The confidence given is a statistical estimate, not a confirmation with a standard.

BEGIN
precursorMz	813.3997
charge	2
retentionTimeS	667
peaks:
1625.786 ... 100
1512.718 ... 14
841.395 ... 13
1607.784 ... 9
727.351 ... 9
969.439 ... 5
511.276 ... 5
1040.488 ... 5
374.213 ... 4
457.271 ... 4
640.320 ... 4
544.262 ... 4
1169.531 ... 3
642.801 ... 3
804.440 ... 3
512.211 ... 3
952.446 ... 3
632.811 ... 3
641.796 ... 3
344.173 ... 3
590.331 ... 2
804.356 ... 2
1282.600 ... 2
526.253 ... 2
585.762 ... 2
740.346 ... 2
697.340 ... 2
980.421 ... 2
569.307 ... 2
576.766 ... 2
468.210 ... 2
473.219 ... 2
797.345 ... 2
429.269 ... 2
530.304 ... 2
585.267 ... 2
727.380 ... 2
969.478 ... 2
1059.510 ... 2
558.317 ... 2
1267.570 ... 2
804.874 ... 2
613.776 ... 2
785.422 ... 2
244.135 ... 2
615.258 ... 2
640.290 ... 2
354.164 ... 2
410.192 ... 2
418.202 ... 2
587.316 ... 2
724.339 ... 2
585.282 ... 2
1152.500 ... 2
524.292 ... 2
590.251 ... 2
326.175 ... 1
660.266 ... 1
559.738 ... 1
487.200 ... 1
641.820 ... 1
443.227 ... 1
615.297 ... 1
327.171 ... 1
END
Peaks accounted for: 374.21 [y3 +QAR], 511.28 [y4 +H], 640.32 [y5 +E], 727.35 [y6 +S], 841.40 [y7 +N], 969.44 [y8 +Q], 1040.49 [y9 +A], 1169.53 [y10 +E], 585.27 [y10²⁺], 1282.60 [y11 +L], 641.82 [y11²⁺], 1512.72 [y13 +TE], 457.27 [b4], 1152.50 [y10-NH3], 576.77 [y10-NH3²⁺], 632.81 [y11-H2O²⁺], 697.34 [y12-H2O²⁺], 326.18 [b3-H2O], 429.27 [a4], 804.87 [parent-NH3²⁺], 1625.79 [parent]
Putative peptide: ITELEAQNSEHQAR
Probability: 99%
Mods: none | Formula: C66H108N22O26 | Theoretical neutral mass: 1624.7805 Da | Mass error: +2.7 ppm | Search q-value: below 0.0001 | Protein's organism: Mus musculus | Precursor neutral mass: 1624.785 Da | Order taken from the database: T2-E3, Q12-R14

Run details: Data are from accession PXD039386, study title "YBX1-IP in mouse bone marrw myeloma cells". The analysed material came from Mus musculus. Recorded for this sample: material: bone marrow myeloma cells; treatment: immunoprecipitation with anti-YBX1 antibody; extract: YBX1 immunoprecipitate, in-gel trypsin digest. The digest was prepared with trypsin. Recorded with CID fragmentation (instrument: Q Exactive HF).